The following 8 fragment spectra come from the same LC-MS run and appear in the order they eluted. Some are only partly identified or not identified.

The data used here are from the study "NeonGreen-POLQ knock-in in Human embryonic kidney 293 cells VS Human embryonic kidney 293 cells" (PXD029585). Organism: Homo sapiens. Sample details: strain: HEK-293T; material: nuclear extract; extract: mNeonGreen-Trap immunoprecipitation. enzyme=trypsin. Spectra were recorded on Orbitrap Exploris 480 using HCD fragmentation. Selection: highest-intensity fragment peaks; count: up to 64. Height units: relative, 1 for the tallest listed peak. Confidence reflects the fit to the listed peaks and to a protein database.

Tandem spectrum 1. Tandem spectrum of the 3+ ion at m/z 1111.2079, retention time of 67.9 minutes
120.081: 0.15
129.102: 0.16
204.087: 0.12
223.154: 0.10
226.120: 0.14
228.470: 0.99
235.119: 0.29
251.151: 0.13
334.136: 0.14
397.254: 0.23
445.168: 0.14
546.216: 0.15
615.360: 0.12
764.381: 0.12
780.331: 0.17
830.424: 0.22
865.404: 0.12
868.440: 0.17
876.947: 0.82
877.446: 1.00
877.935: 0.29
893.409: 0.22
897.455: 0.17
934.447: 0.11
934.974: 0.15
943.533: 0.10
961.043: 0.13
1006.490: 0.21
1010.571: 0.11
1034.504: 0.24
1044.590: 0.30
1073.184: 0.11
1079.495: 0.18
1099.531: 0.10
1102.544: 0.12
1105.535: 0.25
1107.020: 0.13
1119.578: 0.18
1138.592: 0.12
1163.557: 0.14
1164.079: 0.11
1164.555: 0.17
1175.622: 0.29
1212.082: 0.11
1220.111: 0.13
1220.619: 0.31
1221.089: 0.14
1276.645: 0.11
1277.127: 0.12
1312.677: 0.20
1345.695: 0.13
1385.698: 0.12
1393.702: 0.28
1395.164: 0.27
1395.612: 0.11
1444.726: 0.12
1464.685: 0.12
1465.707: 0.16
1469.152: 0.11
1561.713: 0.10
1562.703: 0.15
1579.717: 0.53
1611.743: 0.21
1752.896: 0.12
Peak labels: y3 +HLK (397.254) | y5 +AF (615.360) | y8 +LSQ (943.533) | y9 +T (1044.590) | y10 +M (1175.622) | y11 +H (1312.677) | y13²⁺ +SQ (764.381) | y15 +PQ (1752.896) | y15²⁺ (876.947) | y16²⁺ +D (934.447) | y19²⁺ +TED (1107.020) | y20²⁺ +L (1163.557) | y21²⁺ +L (1220.111) | y22²⁺ +L (1276.645) | y24²⁺ +PH (1393.702) | b4 (445.168) | b5 +T (546.216) | b7 +PH (780.331) | b8 +L (893.409) | b9 +L (1006.490) | b10 +L (1119.578) | b11 +T (1220.619) | b13 +ED (1464.685) | b14 +D (1579.717) | y1-H2O (129.102) | y15-NH3²⁺ (868.440) | b10-NH3 (1102.544) | b14-H2O (1561.713) | b14-NH3 (1562.703) | p-NH3³⁺ (1105.535) | internal HL-CO (223.154) | internal PQ (226.120) | internal PH (235.119) | internal HL (251.151) | F immonium (120.081) | y15²⁺+i (877.446)
Peptide candidates:
* DSNQTPHLLLTEDDPQSQHMTLSQAFHLK - 99%
Modified residues: none
Precursor error: +2.4 ppm
Protein's organism: Homo sapiens
Order not shown by the fragments: D1-Q4, P6-H7, E12-D13, P15-Q16, S17-Q18, L22-Q24, A25-F26, H27-K29

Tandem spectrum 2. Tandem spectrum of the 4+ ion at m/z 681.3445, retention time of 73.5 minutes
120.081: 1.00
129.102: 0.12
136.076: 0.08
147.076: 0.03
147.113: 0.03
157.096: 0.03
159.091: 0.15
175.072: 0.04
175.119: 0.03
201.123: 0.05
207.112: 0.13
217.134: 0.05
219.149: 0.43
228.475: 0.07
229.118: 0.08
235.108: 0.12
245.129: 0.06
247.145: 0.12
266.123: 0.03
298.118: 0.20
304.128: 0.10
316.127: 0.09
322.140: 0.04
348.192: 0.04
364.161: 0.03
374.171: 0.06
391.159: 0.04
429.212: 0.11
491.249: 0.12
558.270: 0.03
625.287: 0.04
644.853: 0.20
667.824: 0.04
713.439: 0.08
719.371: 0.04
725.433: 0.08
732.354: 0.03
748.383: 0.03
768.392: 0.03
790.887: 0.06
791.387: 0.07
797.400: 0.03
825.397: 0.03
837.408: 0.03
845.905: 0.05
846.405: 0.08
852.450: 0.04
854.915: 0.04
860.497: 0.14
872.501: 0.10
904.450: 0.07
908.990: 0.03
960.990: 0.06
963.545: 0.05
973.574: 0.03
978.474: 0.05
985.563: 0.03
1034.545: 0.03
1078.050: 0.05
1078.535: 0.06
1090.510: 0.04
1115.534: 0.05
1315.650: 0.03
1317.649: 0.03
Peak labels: y4 (491.249) | y6 +EK (748.383) | y8 +TE (978.474) | y9 +H (1115.534) | y9²⁺ (558.270) | y11 +SI (1315.650) | y13²⁺ +HQ (790.887) | y14²⁺ +Q (854.915) | y15²⁺ +V (904.450) | y16²⁺ +L (960.990) | y18²⁺ +SF (1078.050) | b2 +VF (247.145) | y2-H2O (229.118) | y14-H2O²⁺ (845.905) | y14-NH3²⁺ (846.405) | a2 (219.149) | internal SS-CO (147.076) | internal SS (175.072) | internal SI (201.123) | internal FS-CO (207.112) | internal PF-CO (217.134) | internal FS (235.108) | internal PF (245.129) | internal QH (266.123) | internal FSS-H2O (304.128) | internal FSS (322.140) | internal SFL (348.192) | internal PFE (374.171) | F immonium (120.081) | y13²⁺+i (791.387)
Peptide candidates:
* VFSSFSFLVQHQSIHTEEKPFEV - 99%
Modified residues: none
Precursor error: +1.8 ppm
Protein's organism: Homo sapiens
Order not shown by the fragments: V1-F2, S3-F5, S6-F7, H11-Q12, S13-I14, T16-E17, E18-K19, P20-V23

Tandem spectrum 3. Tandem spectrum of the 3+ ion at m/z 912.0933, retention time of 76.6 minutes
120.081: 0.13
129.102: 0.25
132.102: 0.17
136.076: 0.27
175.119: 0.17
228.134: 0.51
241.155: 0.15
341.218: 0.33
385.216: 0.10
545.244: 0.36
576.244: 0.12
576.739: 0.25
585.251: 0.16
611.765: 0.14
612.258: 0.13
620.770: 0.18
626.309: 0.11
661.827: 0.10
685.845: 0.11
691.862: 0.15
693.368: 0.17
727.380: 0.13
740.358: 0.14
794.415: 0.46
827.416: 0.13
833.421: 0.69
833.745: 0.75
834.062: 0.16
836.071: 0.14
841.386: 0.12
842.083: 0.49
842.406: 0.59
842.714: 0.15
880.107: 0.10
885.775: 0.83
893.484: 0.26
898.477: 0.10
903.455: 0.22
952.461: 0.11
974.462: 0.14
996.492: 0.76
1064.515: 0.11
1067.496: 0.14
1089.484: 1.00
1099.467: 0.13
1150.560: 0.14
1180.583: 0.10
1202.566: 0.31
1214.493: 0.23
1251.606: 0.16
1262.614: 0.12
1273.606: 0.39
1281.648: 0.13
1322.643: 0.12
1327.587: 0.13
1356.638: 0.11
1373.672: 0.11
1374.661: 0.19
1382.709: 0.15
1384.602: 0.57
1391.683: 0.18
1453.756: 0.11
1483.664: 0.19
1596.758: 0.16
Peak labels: y8 (952.461) | y9 +D (1067.496) | y10 +L (1180.583) | b10²⁺ (585.251) | b11²⁺ +A (620.770) | y1-H2O (129.102) | b10-H2O²⁺ (576.244) | b10-NH3²⁺ (576.739) | b11-H2O²⁺ (611.765) | b11-NH3²⁺ (612.258) | Y immonium (136.076)
Peptide candidates:
* QYSHHSSVQDAVSQLDSELM(+15.99)DITK - 60%
Likely interfering peptide: VQLVGLDEESSEFICR/2 at m/z 912.45, with y1 (175.119) | b2 (228.134) | b3 (341.218) | y7 (841.386) | y9 (1099.467) | y10 (1214.493) | y11 (1327.587) | y12 (1384.602) | y13 (1483.664) | y14 (1596.758)

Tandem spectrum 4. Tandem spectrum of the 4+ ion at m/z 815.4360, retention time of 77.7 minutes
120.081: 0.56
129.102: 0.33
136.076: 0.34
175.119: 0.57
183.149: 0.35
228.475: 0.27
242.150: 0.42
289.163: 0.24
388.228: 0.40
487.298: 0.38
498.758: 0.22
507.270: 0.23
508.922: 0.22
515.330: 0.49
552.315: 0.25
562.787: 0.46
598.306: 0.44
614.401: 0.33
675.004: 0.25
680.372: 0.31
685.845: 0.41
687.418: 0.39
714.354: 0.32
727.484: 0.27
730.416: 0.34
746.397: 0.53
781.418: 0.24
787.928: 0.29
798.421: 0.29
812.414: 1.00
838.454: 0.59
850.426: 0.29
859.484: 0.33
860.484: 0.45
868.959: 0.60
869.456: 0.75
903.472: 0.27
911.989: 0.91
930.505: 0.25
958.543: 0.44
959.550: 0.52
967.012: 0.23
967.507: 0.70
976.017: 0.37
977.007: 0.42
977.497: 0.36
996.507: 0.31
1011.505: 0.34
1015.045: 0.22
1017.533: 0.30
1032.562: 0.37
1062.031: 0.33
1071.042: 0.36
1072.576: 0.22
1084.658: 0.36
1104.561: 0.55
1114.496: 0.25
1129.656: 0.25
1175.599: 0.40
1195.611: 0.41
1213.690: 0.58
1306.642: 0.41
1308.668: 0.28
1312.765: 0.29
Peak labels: y1 +R (175.119) | y5 (515.330) | y6 +V (614.401) | y7 +L (727.484) | y11 (1213.690) | y12 +V (1312.765) | y13²⁺ +F (730.416) | y14²⁺ +D (787.928) | y15²⁺ +T (838.454) | y16²⁺ +F (911.989) | y17²⁺ +Q (976.017) | y18²⁺ +L (1032.562) | b5 (552.315) | b6 +Q (680.372) | b7 +T (781.418) | b9 +SQ (996.507) | b9²⁺ (498.758) | b10²⁺ +Q (562.787) | b11 +A (1195.611) | b11²⁺ (598.306) | b26³⁺ (967.507) | y16-NH3²⁺ (903.472) | y17-H2O²⁺ (967.012) | internal IQ (242.150) | F immonium (120.081)
Peptide candidates:
* ISTHIQTSQQALQFTDFVENDKLVGVALR - 99%
Modified residues: none
Precursor error: +3.2 ppm
Protein's organism: Homo sapiens
Order not shown by the fragments: I1-I5, S8-Q9, E19-K22, G25-V26, A27-L28

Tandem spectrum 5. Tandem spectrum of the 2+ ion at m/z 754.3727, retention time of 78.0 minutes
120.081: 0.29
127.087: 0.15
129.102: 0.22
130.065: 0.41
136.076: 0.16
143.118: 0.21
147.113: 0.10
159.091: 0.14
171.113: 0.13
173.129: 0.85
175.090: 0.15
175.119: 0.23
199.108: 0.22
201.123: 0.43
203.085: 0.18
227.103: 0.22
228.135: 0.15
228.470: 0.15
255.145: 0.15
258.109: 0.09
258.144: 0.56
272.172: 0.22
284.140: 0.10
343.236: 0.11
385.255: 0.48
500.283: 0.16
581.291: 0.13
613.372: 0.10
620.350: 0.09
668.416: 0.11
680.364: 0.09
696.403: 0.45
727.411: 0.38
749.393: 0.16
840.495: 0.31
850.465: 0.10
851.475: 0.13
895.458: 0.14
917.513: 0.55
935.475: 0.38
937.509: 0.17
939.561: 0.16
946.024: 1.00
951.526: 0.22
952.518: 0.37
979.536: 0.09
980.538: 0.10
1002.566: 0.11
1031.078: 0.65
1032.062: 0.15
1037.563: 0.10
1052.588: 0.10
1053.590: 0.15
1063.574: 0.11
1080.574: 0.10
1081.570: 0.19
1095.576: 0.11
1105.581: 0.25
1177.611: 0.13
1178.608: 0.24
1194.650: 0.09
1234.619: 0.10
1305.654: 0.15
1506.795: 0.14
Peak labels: y1 +R (175.119) | y5 (620.350) | y6 +E (749.393) | y7 +W (935.475) | y9 +GL (1105.581) | y10 +E (1234.619) | y11 +A (1305.654) | b2 +AM (203.085) | a2 (175.090) | F immonium (120.081) | W immonium (159.091)
Peptide candidates:
* AMAEGLWEQGFLR - 90%
Modified residues: none
Precursor error: +1.3 ppm
Protein's organism: Homo sapiens
Order not shown by the fragments: A1-M2, G5-L6, Q9-L12
Likely interfering peptide: SLGLGPGERVEVQVLNIDIPR/3 at m/z 754.43, with b2 (201.123) | b3 (258.144) | y2 (272.172) | y3 (385.255) | y4 (500.283) | y6 (727.411) | y7 (840.495) | y8 (939.561) | b11 (1095.576) | b12 (1194.650)

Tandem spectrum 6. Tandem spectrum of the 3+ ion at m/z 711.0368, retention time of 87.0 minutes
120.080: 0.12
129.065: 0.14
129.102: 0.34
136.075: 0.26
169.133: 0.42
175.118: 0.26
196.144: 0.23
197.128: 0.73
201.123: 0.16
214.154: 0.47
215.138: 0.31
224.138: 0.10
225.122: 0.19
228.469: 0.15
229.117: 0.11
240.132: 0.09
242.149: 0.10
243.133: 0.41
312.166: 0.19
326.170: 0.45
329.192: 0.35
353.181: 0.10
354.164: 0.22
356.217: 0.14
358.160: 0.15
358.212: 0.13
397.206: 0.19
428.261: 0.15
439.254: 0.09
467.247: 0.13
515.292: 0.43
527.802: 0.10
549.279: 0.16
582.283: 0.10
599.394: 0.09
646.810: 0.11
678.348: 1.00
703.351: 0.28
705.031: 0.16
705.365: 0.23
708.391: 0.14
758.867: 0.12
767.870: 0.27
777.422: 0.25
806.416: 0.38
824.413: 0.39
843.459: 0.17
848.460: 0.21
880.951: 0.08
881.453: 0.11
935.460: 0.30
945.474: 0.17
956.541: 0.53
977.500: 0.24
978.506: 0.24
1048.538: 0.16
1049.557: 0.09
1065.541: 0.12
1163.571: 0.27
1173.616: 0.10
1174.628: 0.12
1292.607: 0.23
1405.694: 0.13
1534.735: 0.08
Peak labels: y1 +R (175.118) | y5 (549.279) | y7 +KE (806.416) | y8 +E (935.460) | y9 +L (1048.538) | y10 +D (1163.571) | y10²⁺ (582.283) | y11 +E (1292.607) | y11²⁺ (646.810) | y12 +L (1405.694) | y12²⁺ (703.351) | y13 +E (1534.735) | y13²⁺ (767.870) | y14²⁺ +L (824.413) | y15²⁺ +I (880.951) | y16²⁺ +E (945.474) | b2 +QI (242.149) | y4-H2O (428.261) | y13-H2O²⁺ (758.867) | b2-H2O (224.138) | b2-NH3 (225.122) | b3-H2O (353.181) | b3-NH3 (354.164) | b4-NH3 (467.247) | b6-H2O (708.391) | b9-H2O (1065.541) | a2 (214.154) | p-H2O³⁺ (705.031) | p-NH3³⁺ (705.365) | internal IEI (356.217) | internal LED (358.160) | y15²⁺+i (881.453)
Peptide candidates:
* QIEILELEDLEKECSLAR - 99%
Modified residues: none
Precursor error: +0.3 ppm
Protein's organism: Homo sapiens
Order not shown by the fragments: Q1-I2, K12-E13, C14-A17

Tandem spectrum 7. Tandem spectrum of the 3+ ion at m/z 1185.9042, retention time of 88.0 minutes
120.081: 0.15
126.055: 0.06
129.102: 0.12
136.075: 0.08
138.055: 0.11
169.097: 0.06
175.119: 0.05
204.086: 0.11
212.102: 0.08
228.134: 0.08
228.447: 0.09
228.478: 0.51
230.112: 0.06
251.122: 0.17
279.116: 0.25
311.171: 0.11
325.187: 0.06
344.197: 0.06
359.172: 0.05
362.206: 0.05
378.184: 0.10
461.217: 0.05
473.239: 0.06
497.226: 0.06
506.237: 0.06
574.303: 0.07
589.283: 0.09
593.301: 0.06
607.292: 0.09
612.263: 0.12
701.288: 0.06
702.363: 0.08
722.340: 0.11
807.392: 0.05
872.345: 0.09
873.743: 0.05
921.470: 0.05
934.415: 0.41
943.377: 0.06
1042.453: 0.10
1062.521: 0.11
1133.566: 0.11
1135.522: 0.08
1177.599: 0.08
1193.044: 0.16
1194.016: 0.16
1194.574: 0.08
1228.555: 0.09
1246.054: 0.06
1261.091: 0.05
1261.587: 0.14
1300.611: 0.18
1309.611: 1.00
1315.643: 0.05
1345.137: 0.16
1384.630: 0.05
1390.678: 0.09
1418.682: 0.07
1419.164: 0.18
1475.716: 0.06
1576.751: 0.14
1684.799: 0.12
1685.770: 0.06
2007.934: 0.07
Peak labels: y5 (593.301) | y6 +E (722.340) | y8 +PD (934.415) | y9 +K (1062.521) | y10 +A (1133.566) | y12 +KE (1390.678) | y13 +W (1576.751) | y22²⁺ (1261.091) | y23²⁺ +P (1309.611) | y24²⁺ +A (1345.137) | y25²⁺ +F (1418.682) | b2 +FM (279.116) | b3 +V (378.184) | b4 +Q (506.237) | b5 +T (607.292) | y1-H2O (129.102) | y23-H2O²⁺ (1300.611) | b5-H2O (589.283) | b6-H2O (702.363) | b8-NH3 (921.470) | a2 (251.122) | internal AP (169.097) | internal PN (212.102) | internal VQ (228.134) | internal QT (230.112) | internal TIF-H2O (344.197) | internal TIF (362.206) | internal PPNTSD (612.263) | F immonium (120.081) | y22²⁺+i (1261.587)
Peptide candidates:
* FMVQTIFAPPNTSDMEAVWKEAKPDELMDSK - 99%
Modified residues: none
Precursor error: +3.8 ppm
Protein's organism: Homo sapiens
Order not shown by the fragments: F1-M2, P10-V18, K20-E21, P24-D25, L27-K31

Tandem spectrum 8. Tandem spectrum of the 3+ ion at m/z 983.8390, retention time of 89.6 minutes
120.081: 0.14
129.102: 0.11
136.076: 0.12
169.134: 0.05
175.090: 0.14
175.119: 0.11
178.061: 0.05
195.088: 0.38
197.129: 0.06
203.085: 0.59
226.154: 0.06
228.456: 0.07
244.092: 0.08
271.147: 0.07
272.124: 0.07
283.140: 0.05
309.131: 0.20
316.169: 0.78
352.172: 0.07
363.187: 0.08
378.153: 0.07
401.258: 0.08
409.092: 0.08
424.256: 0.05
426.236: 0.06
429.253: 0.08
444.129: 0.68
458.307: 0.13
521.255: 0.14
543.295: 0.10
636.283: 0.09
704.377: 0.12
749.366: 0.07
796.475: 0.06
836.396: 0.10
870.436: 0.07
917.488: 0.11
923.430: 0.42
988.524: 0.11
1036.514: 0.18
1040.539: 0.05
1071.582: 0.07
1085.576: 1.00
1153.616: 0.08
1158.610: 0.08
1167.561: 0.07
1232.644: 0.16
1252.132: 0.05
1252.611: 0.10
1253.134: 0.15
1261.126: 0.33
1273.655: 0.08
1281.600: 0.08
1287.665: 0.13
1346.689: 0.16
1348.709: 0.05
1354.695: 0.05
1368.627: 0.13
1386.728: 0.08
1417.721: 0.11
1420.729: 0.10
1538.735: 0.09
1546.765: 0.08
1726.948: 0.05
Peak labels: y3 +SEK (363.187) | y5 +SA (521.255) | y6 +D (636.283) | y7 +L (749.366) | y8 +S (836.396) | y9 +S (923.430) | y10 +I (1036.514) | y11 +M (1167.561) | y12 +N (1281.600) | y13 +S (1368.627) | y15 +GL (1538.735) | y24²⁺ (1261.126) | b2 +MA (203.085) | b3 +L (316.169) | b4 +L (429.253) | y1-H2O (129.102) | y24-NH3²⁺ (1252.611) | a2 (175.090) | a4 (401.258) | internal PSLQ (426.236)
Peptide candidates:
* MALLPSLQSNKDLGLSNMISSLDSASEK - 99%
Modified residues: none
Precursor error: +4.0 ppm
Protein's organism: Homo sapiens
Order not shown by the fragments: M1-A2, P5-L13, G14-L15, S24-A25, S26-K28